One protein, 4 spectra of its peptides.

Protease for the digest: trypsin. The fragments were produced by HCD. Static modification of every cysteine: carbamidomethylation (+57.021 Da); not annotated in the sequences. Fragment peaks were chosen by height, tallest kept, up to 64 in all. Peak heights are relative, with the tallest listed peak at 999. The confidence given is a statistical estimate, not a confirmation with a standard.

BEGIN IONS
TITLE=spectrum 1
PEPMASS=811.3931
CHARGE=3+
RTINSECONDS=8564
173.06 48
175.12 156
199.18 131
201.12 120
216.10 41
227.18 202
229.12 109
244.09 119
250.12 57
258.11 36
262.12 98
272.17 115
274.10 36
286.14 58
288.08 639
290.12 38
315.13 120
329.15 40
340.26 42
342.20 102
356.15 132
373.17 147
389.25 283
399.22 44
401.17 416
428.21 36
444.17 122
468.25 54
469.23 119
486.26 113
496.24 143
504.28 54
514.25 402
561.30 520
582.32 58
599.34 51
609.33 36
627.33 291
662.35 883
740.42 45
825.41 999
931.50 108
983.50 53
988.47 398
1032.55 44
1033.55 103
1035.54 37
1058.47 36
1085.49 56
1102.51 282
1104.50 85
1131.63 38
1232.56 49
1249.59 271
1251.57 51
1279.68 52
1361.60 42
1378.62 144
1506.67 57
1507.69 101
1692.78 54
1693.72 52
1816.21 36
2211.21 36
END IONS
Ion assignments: 175.12 [y1], 389.25 [y3], 504.28 [y4], 561.30 [y5], 662.35 [y6], 825.41 [y7], 988.47 [y8], 1102.51 [y9], 1249.59 [y10], 1378.62 [y11], 1506.67 [y13], 173.06 [b2], 288.08 [b3], 401.17 [b4], 514.25 [b5], 627.33 [b6], 740.42 [b7], 983.50 [b10], 1085.49 [y9-NH3], 1232.56 [y10-NH3], 1361.60 [y11-NH3], 496.24 [b5-H2O], 609.33 [b6-H2O], 373.17 [a4], 486.26 [a5], 599.34 [a6], 199.18 [internal LL-CO], 201.12 [internal DL-CO], 227.18 [internal LL], 229.12 [internal DL], 244.09 [internal DAG], 258.11 [internal GAE], 262.12 [internal FN], 274.10 [internal TGD], 286.14 [internal GDL], 315.13 [internal DAGA], 329.15 [internal AGAE], 340.26 [internal LLL], 342.20 [internal DLL], 399.22 [internal GDLL]
Matches:
1. DGDLLLIDAGAEFNYYTGDITR (0.99)

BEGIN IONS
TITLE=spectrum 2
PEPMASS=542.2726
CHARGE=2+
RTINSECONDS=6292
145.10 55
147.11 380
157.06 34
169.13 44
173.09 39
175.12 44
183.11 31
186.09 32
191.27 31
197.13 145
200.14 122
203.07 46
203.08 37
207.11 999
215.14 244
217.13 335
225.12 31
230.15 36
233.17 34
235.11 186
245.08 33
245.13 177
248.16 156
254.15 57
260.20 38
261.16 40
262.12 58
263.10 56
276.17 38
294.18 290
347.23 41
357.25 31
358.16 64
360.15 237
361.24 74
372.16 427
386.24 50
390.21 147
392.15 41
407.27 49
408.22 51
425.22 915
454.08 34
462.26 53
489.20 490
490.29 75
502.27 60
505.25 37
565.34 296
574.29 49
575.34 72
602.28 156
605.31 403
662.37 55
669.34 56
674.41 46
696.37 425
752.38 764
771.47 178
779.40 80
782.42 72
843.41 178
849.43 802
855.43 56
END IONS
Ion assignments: 147.11 [y1], 248.16 [y2], 361.24 [y3], 490.29 [y4], 605.31 [y5], 752.38 [y6], 849.43 [y7], 425.22 [y7(2+)], 235.11 [b2], 230.15 [y2-H2O], 207.11 [a2], 197.13 [internal LT-H2O], 215.14 [internal LT], 217.13 [internal PF-CO], 245.08 [internal DE], 245.13 [internal PF], 263.10 [internal FD], 358.16 [internal DEL], 360.15 [internal PFD], 489.20 [internal PFDE], 602.28 [internal PFDEL]
Matches:
1. AYPFDELTK (0.99)

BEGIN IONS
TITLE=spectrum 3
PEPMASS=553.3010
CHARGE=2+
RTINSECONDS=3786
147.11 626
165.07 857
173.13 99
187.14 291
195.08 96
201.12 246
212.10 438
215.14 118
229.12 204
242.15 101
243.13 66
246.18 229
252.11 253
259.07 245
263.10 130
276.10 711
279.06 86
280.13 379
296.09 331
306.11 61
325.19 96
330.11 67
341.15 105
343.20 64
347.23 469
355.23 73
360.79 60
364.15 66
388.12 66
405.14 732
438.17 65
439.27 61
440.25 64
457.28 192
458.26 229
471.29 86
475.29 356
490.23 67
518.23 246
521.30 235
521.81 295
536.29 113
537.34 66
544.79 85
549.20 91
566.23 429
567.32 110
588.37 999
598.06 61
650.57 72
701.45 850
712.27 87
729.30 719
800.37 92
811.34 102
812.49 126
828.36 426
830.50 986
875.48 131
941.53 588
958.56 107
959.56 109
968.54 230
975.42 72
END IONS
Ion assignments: 147.11 [y1], 246.18 [y2], 347.23 [y3], 475.29 [y4], 588.37 [y5], 701.45 [y6], 830.50 [y7], 958.56 [y8], 276.10 [b2], 405.14 [b3], 518.23 [b4], 457.28 [y4-H2O], 458.26 [y4-NH3], 812.49 [y7-H2O], 941.53 [y8-NH3], 212.10 [b2-CH4SO], 259.07 [b2-NH3], 341.15 [b3-CH4SO], 388.12 [b3-NH3], 567.32 [b5-CH4SO], 490.23 [a4], 521.30 [p-CH4SO(2+)], 544.79 [p-NH3(2+)], 173.13 [internal TV-CO], 201.12 [internal TV], 215.14 [internal EI-CO], 242.15 [internal LQ], 243.13 [internal EI], 325.19 [internal LQT-H2O], 343.20 [internal LQT], 355.23 [internal ILQ], 521.81 [p-CH4SO(2+) isotope], 959.56 [y8 isotope]
Matches:
1. M[Oxidation]QEILQTVK (0.99)

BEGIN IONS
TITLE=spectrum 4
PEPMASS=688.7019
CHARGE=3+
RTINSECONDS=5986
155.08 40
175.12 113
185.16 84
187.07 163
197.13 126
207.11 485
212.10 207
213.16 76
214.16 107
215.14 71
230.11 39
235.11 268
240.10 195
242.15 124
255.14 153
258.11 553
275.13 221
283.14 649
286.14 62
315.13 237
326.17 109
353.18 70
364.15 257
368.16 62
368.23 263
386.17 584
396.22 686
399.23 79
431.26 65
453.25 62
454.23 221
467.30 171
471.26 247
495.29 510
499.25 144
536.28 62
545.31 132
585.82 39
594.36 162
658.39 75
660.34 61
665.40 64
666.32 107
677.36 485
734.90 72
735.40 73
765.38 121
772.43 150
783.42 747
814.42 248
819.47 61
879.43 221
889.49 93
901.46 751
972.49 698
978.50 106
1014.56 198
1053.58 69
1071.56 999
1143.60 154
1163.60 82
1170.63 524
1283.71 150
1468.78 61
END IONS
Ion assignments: 175.12 [y1], 677.36 [y5], 814.42 [y6], 901.46 [y7], 972.49 [y8], 1071.56 [y9], 536.28 [y9(2+)], 1170.63 [y10], 1283.71 [y11], 1468.78 [y14], 734.90 [y14(2+)], 783.42 [y15(2+)], 258.11 [b3], 386.17 [b4], 499.25 [b5], 660.34 [y5-NH3], 240.10 [b3-H2O], 368.16 [b4-H2O], 230.11 [a3], 471.26 [a5], 155.08 [internal PG], 185.16 [internal LV-CO], 187.07 [internal GE], 212.10 [internal PGG], 213.16 [internal LV], 214.16 [internal QI-CO], 242.15 [internal QI], 283.14 [internal PGGA], 315.13 [internal GEQ], 396.22 [internal QIPG], 495.29 [internal PGGALV], 735.40 [y14(2+) isotope]
Matches:
1. AGEQIPGGALVVASHPEYIR (0.99)

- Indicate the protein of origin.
  Xaa-Pro aminopeptidase (B9G79_17310, A0A1Z3NCK7, Bdellovibrio bacteriovorus).

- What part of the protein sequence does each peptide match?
  AGEQIPGGALVVASHPEYIR (19-38), AYPFDELTK (108-116), MQEILQTVK (142-150), DGDLLLIDAGAEFNYYTGDITR (254-275).

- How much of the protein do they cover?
  Coverage = 60/440 residues = 14%.